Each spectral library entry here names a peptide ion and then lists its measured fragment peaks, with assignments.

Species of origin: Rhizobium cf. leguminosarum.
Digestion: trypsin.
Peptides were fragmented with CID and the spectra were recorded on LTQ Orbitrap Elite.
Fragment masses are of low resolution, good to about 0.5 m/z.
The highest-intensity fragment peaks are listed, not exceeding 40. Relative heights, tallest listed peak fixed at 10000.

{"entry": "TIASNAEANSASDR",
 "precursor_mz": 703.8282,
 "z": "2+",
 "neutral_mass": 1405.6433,
 "ms2": [[214.9, 1451, "b2"], [285.9, 1148, "b3"], [377.0, 2568, "y3"], [448.0, 1685, "y4"], [469.1, 1017, "b5-H2O"], [535.0, 4941, "y5"], [540.1, 1895, "b6-H2O"], [541.1, 1919, "b6-NH3"], [558.2, 1070, "b6"], [561.0, 1599, "y11 2+"], [587.6, 2781, "y12-H2O 2+"], [588.1, 4075], [588.5, 1736], [596.6, 8911, "y12 2+"], [649.1, 5630, "y6"], [650.0, 1158, "y6 M+1"], [652.2, 1605], [669.2, 1295, "b7-H2O"], [670.1, 1095], [685.2, 994], [686.2, 6631], [686.7, 3066], [687.2, 2659], [694.7, 2998, "p-H2O 2+"], [695.0, 2671], [720.2, 8652, "y7"], [721.2, 2169, "y7 M+1"], [740.2, 1405, "b8-H2O"], [849.2, 10000, "y8"], [850.2, 1970, "y8 M+1"], [920.3, 5493, "y9"], [921.3, 1736, "y9 M+1"], [1012.4, 1022, "b11-H2O"], [1034.4, 3201, "y10"], [1035.3, 1134, "y10 M+1"], [1121.4, 4529, "y11"], [1122.4, 2262, "y11 M+1"], [1175.4, 1606, "y12-NH3"], [1192.4, 7959, "y12"], [1193.4, 3010, "y12 M+1"]]}
Confidence in the match: 99%